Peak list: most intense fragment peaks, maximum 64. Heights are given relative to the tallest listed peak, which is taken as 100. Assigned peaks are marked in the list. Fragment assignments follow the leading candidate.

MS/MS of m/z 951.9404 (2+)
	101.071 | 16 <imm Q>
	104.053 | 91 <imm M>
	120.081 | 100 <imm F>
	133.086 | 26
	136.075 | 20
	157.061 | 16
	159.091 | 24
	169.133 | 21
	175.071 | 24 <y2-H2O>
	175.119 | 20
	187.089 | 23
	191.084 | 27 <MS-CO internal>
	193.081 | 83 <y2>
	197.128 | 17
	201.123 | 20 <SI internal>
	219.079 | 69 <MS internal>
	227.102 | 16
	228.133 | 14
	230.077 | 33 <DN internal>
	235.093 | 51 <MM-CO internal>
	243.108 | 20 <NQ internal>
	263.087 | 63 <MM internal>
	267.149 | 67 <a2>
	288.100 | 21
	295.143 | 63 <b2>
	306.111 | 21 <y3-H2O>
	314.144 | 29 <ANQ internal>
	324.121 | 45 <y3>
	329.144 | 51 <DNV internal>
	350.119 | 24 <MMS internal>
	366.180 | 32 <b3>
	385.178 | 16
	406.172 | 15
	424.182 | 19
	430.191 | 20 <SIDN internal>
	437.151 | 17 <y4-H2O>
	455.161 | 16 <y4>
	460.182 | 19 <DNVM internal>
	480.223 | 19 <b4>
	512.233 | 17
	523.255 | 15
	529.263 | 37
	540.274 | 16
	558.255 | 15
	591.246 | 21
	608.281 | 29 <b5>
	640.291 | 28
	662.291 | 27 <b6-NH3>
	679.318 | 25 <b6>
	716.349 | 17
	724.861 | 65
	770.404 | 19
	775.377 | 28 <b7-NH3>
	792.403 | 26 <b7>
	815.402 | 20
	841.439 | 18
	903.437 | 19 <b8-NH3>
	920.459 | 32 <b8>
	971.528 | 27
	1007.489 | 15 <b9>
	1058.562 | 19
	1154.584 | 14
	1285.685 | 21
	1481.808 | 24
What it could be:
1) FFANQALQSIDNVMMSS (confident, 99%)
Share of listed intensity explained: 65% | Cleavages seen: 11 of 16 | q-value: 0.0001 | Precursor neutral mass: 1901.866 Da

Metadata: The specimen is from Arabidopsis thaliana. The sample: material: anthers; time: flower stage 12-15; genotype: QQS overexpression (35S:QQS-Flag); extract: anti-FLAG immunoprecipitation. The proteins were cleaved with trypsin. Instrument: LTQ (fragmentation by HCD).